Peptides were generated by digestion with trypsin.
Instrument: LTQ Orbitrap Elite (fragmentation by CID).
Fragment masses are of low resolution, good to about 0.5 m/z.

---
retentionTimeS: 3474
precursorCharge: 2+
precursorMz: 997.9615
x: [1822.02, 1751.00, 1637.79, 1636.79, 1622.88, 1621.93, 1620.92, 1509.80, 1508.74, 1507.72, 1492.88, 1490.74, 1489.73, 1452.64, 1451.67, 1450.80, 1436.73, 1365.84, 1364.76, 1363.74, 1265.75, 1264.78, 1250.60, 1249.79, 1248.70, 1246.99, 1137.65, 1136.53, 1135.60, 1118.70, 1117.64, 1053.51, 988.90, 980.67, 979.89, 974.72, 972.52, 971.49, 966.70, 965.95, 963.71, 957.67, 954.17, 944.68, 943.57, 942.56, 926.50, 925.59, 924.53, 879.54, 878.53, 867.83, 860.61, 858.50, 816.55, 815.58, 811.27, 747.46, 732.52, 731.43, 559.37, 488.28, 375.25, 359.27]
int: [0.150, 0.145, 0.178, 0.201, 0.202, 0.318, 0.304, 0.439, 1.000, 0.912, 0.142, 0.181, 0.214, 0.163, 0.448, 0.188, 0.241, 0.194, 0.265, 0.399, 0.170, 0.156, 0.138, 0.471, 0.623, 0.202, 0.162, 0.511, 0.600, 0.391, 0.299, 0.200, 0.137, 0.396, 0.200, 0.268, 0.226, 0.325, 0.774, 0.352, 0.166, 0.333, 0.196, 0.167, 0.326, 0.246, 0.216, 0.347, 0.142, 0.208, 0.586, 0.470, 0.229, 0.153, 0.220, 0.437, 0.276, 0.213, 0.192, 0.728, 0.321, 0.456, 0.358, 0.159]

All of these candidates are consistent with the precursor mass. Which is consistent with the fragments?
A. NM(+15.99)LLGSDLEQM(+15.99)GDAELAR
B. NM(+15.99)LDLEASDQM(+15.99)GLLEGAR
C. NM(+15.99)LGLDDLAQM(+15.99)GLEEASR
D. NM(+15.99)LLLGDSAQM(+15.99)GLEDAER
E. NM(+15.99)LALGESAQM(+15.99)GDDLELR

A, NM(+15.99)LLGSDLEQM(+15.99)GDAELAR. b and y ions matched to peaks: 20 for A, 6 for B, 5 for C, 9 for D and 7 for E.

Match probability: 99%
Ion assignments: y14+ M+1 at 1508.74; y14+ at 1507.72; y7+ at 731.43; y11+ at 1248.70; y10+ at 1135.60; y8+ at 878.53; y10+ M+1 at 1136.53; y11+ M+1 at 1249.79; y16++ at 867.83; b4+ or y4+ at 488.28; y12+ at 1363.74; b3+ at 375.25; b9-H2O+ at 971.49; y5+ at 559.37; y15+ M+1 at 1621.93; y15+ at 1620.92; b10+ at 1117.64; y15++ at 811.27; y12+ M+1 at 1364.76; b13+ at 1436.73; b8+ at 860.61; b14-H2O+ or y14-H2O+ at 1489.73; b7+ at 747.46; y8+ M+1 at 879.54; b15+ at 1636.79; y7+ M+1 at 732.52; y13+ at 1450.80; b15+ M+1 at 1637.79; y3+ at 359.27; b11+ at 1264.78; y16-H2O++ at 858.50; precursor-H2O++ at 988.90